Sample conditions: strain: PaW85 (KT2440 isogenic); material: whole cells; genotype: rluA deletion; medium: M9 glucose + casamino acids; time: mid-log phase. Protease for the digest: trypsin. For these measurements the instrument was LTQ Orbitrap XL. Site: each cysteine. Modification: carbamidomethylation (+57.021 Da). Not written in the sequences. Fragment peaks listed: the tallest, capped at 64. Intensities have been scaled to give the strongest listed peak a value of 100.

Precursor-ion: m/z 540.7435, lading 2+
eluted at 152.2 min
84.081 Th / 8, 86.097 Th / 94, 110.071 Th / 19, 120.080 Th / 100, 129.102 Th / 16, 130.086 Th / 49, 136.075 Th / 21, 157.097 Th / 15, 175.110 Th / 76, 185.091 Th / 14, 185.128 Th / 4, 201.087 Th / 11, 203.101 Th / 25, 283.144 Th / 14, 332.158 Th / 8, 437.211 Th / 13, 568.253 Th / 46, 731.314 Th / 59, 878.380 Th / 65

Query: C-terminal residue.
R = arginine.

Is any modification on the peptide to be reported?
None to report.

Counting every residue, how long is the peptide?
Its length is 8 residues.

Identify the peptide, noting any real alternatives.
TTFYMFDR (almost certain)

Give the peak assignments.
immonium F 120.080
immonium Y 136.075
b2-H2O 185.091
b2 203.101
b3-H2O 332.158
y3 437.211
y4 568.253
y5 731.314
y6 878.380

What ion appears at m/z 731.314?
The annotation at m/z 731.314 is y5, which stands for the last 5 residues (YMFDR), charge 1+.

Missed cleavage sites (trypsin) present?
No.

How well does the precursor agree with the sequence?
The calculated m/z equals 540.7446; accordingly, the error equals -2.0 ppm.

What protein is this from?
Endonuclease I (endA, Q88HI2), residues 180 to 187.